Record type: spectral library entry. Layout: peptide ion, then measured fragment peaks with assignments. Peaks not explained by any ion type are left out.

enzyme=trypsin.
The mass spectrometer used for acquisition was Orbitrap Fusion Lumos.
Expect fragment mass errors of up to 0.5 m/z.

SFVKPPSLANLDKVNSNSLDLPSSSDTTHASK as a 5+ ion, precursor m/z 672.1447
110.18 137 immonium H
120.02 165 immonium F
129.20 489 y1-H2O
207.20 424 a2
235.11 354 b2
334.14 121 b3
442.05 164 y4
559.44 999 y11²⁺ or b5
578.08 96 b11²⁺
616.00 87 y12²⁺
644.40 129 y6
654.11 93 y19³⁺
743.19 131 b7
759.20 257 y7
846.08 116 y8
856.41 90 b8
1117.25 61 y11
Confidence: almost certain